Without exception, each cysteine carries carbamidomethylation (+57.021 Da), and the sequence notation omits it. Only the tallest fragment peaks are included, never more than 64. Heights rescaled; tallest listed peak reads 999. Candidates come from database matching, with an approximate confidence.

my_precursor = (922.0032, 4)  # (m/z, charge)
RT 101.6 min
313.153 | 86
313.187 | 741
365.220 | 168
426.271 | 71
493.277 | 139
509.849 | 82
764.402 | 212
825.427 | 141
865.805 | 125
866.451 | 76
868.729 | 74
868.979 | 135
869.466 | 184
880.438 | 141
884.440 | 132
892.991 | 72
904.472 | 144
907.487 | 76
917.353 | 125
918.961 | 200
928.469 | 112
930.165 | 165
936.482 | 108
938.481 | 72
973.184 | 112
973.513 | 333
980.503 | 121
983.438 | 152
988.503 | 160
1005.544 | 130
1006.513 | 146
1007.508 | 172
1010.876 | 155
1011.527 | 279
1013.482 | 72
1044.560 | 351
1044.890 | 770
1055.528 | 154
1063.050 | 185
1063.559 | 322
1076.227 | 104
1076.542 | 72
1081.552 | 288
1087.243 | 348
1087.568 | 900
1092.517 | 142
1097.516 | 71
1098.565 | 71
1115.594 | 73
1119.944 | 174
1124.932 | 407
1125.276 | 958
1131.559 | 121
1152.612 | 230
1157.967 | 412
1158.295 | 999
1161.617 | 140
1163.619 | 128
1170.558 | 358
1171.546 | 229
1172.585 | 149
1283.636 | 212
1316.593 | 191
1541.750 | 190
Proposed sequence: NVVLQTLEGHLRSILGTLTVEQIYQDRDQFAK
Confidence in the match: 90%
Other possibilities: nothing close
Monoisotopic mass: 3683.9635 Da
Precursor error: +5.5 ppm
Intensity explained: 62%
Protein match: Flotillin-2 (FLOT2, Q14254)
Position in protein: 101-132
Observed mass: 3683.984 Da
Order taken from the database: N1-V2, G9-I14, G16-Q22, Q25-D26, R27-D28, F30-K32
Fragment assignments: y3 at 365.220, y4 at 493.277, y6 at 764.402, y8 at 1007.508, y9 at 1170.558, y10 at 1283.636, y17++ at 1006.513, y18++ at 1063.050, y24+++ at 930.165, y25+++ at 973.184, y26+++ at 1010.876, y27+++ at 1044.560, y28+++ at 1087.243, y29+++ at 1124.932, y30+++ at 1157.967, b3 at 313.187, b4 at 426.271, y15-NH3++ at 918.961, y25+++ M+1 at 973.513, y27+++ M+1 at 1044.890, y18++ M+1 at 1063.559, y28+++ M+1 at 1087.568, y29+++ M+1 at 1125.276, y30+++ M+1 at 1158.295

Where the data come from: The sample was prepared from Homo sapiens. Sample details: strain: U2OS; treatment: hydroxyurea; time: 2 h; extract: His10-SUMO-2 conjugate purification (denaturing). Proteolysis was carried out with trypsin. Ions fragmented via HCD.